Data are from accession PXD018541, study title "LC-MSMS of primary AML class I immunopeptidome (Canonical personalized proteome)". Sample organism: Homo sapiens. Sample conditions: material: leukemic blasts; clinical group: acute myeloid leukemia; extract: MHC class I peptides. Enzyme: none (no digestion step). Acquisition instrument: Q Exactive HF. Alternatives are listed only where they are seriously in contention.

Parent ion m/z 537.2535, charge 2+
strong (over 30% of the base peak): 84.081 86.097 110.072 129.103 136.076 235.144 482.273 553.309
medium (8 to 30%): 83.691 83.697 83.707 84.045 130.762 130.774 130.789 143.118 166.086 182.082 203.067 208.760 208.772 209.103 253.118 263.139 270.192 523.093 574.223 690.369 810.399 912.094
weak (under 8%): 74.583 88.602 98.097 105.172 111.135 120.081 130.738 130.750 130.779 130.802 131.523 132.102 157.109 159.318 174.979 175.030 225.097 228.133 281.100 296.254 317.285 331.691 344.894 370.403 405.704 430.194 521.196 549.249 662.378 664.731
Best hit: RLPDAHSDY
Est. probability: 99%
Modified residues: none; Error: -1.2 ppm; Explained intensity: 48%; Backbone bonds with an ion: 5 of 8; From protein: RNA-binding protein 14 (RBM14, Q96PK6); Order taken from the database: R1-L2, P3-D4, S7-D8
Assignments: 86.097: L/I immonium, 110.072: H immonium, 136.076: Y immonium, 182.082: y1, 203.067: internal-SD, 209.103: internal-AH, 225.097: internal-HS, 270.192: b2, 482.273: b4, 521.196: y4, 553.309: b5, 574.223: y5-H2O, 662.378: a6, 690.369: b6